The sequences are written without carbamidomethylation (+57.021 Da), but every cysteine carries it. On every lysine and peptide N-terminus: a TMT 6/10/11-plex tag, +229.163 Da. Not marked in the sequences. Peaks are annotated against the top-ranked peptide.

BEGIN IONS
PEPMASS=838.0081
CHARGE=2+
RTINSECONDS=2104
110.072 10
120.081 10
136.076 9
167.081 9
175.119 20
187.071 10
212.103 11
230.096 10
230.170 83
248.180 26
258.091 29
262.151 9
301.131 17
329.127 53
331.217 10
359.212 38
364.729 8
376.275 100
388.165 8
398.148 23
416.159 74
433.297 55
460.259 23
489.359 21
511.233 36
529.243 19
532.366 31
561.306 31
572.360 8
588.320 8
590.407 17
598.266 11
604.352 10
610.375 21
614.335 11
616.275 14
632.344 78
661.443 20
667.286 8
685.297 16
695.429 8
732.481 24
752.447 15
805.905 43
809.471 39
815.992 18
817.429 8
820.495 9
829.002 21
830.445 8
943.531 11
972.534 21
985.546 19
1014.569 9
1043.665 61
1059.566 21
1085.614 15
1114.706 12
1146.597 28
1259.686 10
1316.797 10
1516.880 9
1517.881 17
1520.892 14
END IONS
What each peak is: 230.170: cleaved tag, 331.217: a_1, 359.212: b_1, 376.275: y_1, 460.259: b_2, 489.359: y_2, 561.306: b_3, 590.407: y_3, 604.352: a_4, 614.335: b_4-H2O, 632.344: b_4, 661.443: y_4, 732.481: y_5, 829.002: precursor-H2O++, 830.445: b_6, 943.531: b_7, 1014.569: b_8, 1043.665: y_8, 1114.706: y_9, 1316.797: y_11
Best hit: ETTAPTIAATIK (firm)
Explained intensity: 41% | Backbone bonds with an ion: 10 of 11 | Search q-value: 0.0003 | Peptide ends: one end was not made by the enzyme | Order taken from the database: P5-T6

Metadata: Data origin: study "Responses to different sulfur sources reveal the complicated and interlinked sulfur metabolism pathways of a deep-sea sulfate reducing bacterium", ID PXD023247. Sample origin: Oceanidesulfovibrio marinus. The protein sample was treated with trypsin for digestion. Run on Q Exactive Plus, fragmented with HCD.